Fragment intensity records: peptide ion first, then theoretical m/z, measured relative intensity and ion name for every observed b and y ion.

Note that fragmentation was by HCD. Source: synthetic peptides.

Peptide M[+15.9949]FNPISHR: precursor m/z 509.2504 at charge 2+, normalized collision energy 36
175.12 23 y1
295.11 25 b2
305.18 7 y5^2
312.18 8 y2
362.20 1 y6^2
399.21 22 y3
409.15 9 b3
512.29 10 y4
609.35 100 y5
723.39 33 y6
870.46 8 y7

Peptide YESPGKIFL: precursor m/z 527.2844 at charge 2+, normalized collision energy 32
132.10 27 y1
279.17 17 y2
293.11 100 b2
337.72 37 y6^2
380.15 15 b3
381.23 7 y7^2
520.35 5 y4
577.37 17 y5
662.31 2 b6
674.42 50 y6
761.46 54 y7
775.40 12 b7
890.50 6 y8
922.47 11 b8

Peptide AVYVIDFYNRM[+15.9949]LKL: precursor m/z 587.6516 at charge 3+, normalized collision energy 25
171.11 25 b2
260.20 3 y2
334.18 11 b3
433.24 3 b4
550.80 4 y8^2
608.31 9 y9^2
664.86 44 y10^2
714.39 28 y11^2
795.92 100 y12^2
845.46 2 y13^2

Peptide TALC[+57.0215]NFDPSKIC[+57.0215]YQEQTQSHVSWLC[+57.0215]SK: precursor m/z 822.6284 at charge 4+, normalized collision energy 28
147.11 22 y1
173.09 100 b2
234.14 19 y2
286.18 41 b3
394.18 35 y3
446.21 11 b4
507.26 24 y4
508.75 7 y8^2
560.25 6 b5
666.82 15 y11^2
693.34 17 y5
707.32 13 b6
718.66 6 y17^3
730.85 22 y12^2
780.37 78 y6
790.37 19 y19^3
795.37 31 y13^2
859.40 15 y14^2
861.07 67 y21^3
879.44 31 y7
910.09 31 y22^3
940.93 33 y15^2
948.10 81 y23^3
1001.45 78 y24^3
1016.50 15 y8
1020.95 46 y16^2
1039.14 33 y25^3
1077.49 28 y17^2
1103.53 20 y9
1134.52 7 b10
1185.05 13 y19^2
1231.59 7 y10
1233.58 26 y20^2
1332.64 9 y11
1460.70 9 y12

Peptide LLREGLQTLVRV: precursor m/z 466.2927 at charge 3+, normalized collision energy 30
118.09 19 y1
227.18 11 b2
274.19 14 y2
373.26 50 y3
486.34 47 y4
569.34 97 b5
585.85 24 y10^2
587.39 96 y5
640.40 7 b11^2
642.39 21 y11^2
682.42 100 b6
715.45 21 y6
810.48 21 b7
911.53 7 b8

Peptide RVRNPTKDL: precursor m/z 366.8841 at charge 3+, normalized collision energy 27
132.10 22 y1
206.64 8 b3^2
247.13 10 y2
256.18 3 b2
263.66 13 b4^2
287.17 3 y5^2
312.19 1 b5^2
362.71 22 b6^2
375.22 3 y3
412.28 3 b3
426.76 87 b7^2
471.77 2 y8^2
476.27 13 y4
484.28 100 b8^2
526.32 2 b4
573.32 4 y5

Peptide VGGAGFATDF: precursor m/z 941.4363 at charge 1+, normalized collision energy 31
166.09 24 y1
214.12 46 b3
281.11 63 y2
285.16 34 b4
342.18 68 b5
382.16 59 y3
453.20 16 y4
489.25 100 b6
560.28 54 b7
600.27 23 y5
661.33 20 b8
776.36 34 b9

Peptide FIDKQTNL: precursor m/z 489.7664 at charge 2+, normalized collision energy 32
132.10 27 y1
246.14 10 y2
261.16 41 b2
347.19 5 y3
367.20 4 b6^2
376.19 14 b3
475.25 14 y4
504.28 8 b4
603.35 10 y5
632.34 22 b5
718.37 100 y6
733.39 20 b6
831.46 21 y7
847.43 14 b7

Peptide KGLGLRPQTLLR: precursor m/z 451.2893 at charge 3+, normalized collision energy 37
175.12 21 y1
186.12 1 b2
288.20 2 y2
364.23 3 y6^2
401.29 2 y3
469.31 1 b5
498.82 2 y8^2
502.33 3 y4
527.33 20 y9^2
583.87 18 y10^2
612.38 100 y11^2
630.39 2 y5
727.45 28 y6

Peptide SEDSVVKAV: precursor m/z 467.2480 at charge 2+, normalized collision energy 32
118.09 17 y1
189.12 14 y2
217.08 100 b2
317.22 70 y3
332.11 22 b3
416.29 33 y4
419.14 8 b4
515.36 8 y5
518.21 4 b5
602.39 17 y6
617.28 3 b6
717.41 42 y7
816.41 8 b8

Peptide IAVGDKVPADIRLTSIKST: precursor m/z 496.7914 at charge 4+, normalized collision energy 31
120.07 14 y1
185.13 94 b2
207.10 43 y2
284.20 5 b3
292.67 2 b6^2
335.19 21 y3
341.22 2 b4
342.21 1 b7^2
434.59 46 y12^3
448.28 2 y4
456.25 6 b5
467.61 1 y13^3
509.82 100 y9^2
535.31 2 y5
548.65 3 y15^3
567.33 13 y10^2
567.66 35 y16^3
584.34 11 b6
600.68 67 y17^3
602.85 10 y11^2
618.36 6 b12^2
624.36 57 y18^3
636.36 1 y6
651.37 86 y12^2
683.41 6 b7
700.91 13 y13^2
749.44 1 y7
764.96 1 y14^2
768.94 10 b15^2
822.47 1 y15^2
850.98 4 y16^2
1018.63 2 y9
1301.74 3 y12

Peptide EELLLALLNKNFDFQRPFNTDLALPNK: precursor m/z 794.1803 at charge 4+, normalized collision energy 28
147.11 3 y1
259.09 31 b2
261.16 3 y2
358.21 49 y3
372.18 24 b3
471.29 8 y4
485.26 11 b4
542.33 8 y5
598.34 4 b5
655.41 10 y6
669.38 7 b6
693.38 3 y12^2
722.38 3 y18^3
757.42 6 b13^2
760.39 13 y19^3
770.44 4 y7
782.47 4 b7
798.09 28 y20^3
830.95 25 b14^2
835.78 38 y21^3
859.46 100 y22^3
871.49 1 y8
888.46 25 y15^2
897.15 83 y23^3
934.85 30 y24^3
961.99 17 y16^2
972.54 24 y25^3
1019.01 21 y17^2
1083.06 4 y18^2
1140.08 7 y19^2
1196.62 3 y20^2
1229.65 1 y11
1260.15 3 b21^2

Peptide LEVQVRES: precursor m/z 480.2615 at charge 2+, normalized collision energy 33
243.13 47 b2
342.20 2 b3
359.20 2 y6^2
391.19 12 y3
490.26 26 y4
618.32 51 y5
717.39 100 y6
846.43 35 y7

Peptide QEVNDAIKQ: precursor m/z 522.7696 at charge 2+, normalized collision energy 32
147.08 50 y1
258.11 16 b2
275.17 100 y2
357.18 6 b3
388.26 14 y3
459.29 16 y4
574.32 15 y5
688.36 34 y6
787.43 24 y7
916.47 5 y8